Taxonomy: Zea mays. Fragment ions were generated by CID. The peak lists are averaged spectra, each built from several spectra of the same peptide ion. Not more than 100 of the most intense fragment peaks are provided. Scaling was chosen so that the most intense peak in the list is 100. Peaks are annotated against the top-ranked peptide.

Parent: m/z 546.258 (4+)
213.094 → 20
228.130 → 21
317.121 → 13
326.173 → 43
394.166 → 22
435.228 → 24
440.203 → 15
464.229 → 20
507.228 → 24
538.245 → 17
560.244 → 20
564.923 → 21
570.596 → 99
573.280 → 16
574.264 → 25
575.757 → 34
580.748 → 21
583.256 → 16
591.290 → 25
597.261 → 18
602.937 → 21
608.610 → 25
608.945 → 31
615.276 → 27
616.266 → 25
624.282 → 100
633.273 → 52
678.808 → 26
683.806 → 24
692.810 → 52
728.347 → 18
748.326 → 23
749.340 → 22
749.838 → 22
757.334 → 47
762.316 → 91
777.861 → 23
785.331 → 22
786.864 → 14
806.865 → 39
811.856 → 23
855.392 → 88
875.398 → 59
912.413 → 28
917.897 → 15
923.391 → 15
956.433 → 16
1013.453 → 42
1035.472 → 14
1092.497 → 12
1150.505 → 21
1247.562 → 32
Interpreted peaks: 213.094 (y2 +GH) | 326.173 (y3 +I) | 591.290 (y5 +QH) | 728.347 (y6 +H) | 956.433 (y9 +GGN) | 1013.453 (y10 +G) | 507.228 (y10++) | 1150.505 (y11 +H) | 575.757 (y11++) | 1247.562 (y12 +P) | 624.282 (y12++) | 692.810 (y13++ +H) | 757.334 (y14++ +E) | 806.865 (y15++ +V) | 538.245 (y15+++) | 855.392 (y16++ +P) | 570.596 (y16+++) | 912.413 (y17++ +N) | 608.610 (y17+++) | 228.130 (b3 +GVA) | 574.264 (y5-NH3) | 748.326 (y14-H2O++) | 317.121 (AMN internal) | 440.203 (NPVE internal) | 608.945 (y17+++ 13C)
Interpretation: GVAMNPVEHPHGGGNHQHIGH
Chance of being right: 0.99
PTMs: none
Molecular formula: C92H136N34O27S
Theoretical neutral mass: 2181.0035 Da
Matched intensity: 57%
Bonds covered: 14 of 20